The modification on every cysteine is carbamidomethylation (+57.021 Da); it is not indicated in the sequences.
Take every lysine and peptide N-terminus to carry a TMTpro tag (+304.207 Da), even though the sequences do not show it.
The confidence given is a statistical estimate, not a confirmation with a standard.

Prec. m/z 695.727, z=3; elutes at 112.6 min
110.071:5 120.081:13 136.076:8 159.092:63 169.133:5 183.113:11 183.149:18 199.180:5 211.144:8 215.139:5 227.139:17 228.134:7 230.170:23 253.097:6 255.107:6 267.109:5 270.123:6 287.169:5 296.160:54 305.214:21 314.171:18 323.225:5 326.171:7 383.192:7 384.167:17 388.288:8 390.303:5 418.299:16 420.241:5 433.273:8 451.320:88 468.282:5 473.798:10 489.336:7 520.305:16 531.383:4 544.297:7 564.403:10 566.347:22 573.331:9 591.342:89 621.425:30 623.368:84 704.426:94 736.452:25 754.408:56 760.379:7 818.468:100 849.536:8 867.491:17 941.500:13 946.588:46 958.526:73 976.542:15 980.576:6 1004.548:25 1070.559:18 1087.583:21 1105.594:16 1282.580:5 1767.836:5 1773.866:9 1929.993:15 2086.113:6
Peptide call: GASAINWTLIMGDK [very strong, 99%]
Modifications: only the fixed ones
Chemical formula: C81[13C]14H155N19[15N]4O26S
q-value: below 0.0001
Species: Mus musculus
What each peak is:
Imm-W	159.092
TL internal	215.139
IN internal	228.134
intact tag	305.214
b2	433.273
y1	451.320
b3	520.305
y2	566.347
b4-H2O	573.331
b4	591.342
y3	623.368
b5	704.426
y4	754.408
b6	818.468
y5	867.491
y6	980.576
b7	1004.548
b8-H2O	1087.583
b8	1105.594

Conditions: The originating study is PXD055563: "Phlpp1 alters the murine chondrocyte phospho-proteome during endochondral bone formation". Sample origin: Mus musculus. Sample details: material: chondrocytes; extract: total protein (unenriched); fraction: 06. The sample was digested using trypsin. Data were collected on Orbitrap Fusion Lumos.